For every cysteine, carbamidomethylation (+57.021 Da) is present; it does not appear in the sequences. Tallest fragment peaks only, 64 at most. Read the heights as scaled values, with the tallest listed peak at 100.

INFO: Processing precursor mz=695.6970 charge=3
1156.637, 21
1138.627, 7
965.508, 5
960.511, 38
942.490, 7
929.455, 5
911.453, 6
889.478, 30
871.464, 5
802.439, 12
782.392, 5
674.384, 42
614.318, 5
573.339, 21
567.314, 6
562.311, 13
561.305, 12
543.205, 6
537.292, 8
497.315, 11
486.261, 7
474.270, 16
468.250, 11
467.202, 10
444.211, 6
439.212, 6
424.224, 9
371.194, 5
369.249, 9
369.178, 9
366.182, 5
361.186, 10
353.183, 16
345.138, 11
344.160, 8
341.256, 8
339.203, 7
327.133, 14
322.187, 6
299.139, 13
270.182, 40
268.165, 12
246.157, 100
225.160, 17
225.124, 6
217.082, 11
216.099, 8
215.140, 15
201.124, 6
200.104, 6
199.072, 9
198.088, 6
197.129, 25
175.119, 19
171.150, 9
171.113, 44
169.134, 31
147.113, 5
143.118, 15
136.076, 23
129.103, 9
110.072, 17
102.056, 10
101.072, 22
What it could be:
* VAVVSEQSEPVASQTVLDAR: secure
Intensity explained: 67%
Bonds covered: 13 of 19
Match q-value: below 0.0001
Source protein: Sulfite reductase [NADPH] subunit beta (cys-4, Q7S8U6)
Position in protein: 217-236
Annotation:
101.072,immonium Q
102.056,immonium E
143.118,a2
169.134,internal PV-CO
171.113,b2
175.119,y1
197.129,internal PV
198.088,internal QS-H2O
199.072,internal SE-H2O
201.124,internal TV
216.099,internal QS
217.082,internal SE
246.157,y2
268.165,internal PVA
270.182,b3
341.256,a4
344.160,y3-NH3
361.186,y3
369.249,b4
444.211,internal VSEQ
474.270,y4
567.314,b6-H2O
573.339,y5
674.384,y6
802.439,y7
871.464,y8-H2O
889.478,y8
911.453,b9-H2O
929.455,b9
942.490,y9-H2O
960.511,y9
1138.627,y11-H2O
1156.637,y11

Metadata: This sample is of Neurospora crassa origin. Sample details: strain: FGSC 2489; genotype: wild type; medium: Vogel's salts, pre-grown on 2% sucrose; treatment: cellobiose; dose: 0.5%; time: 2 minute. For digestion, trypsin was used. Acquisition was done on Q Exactive.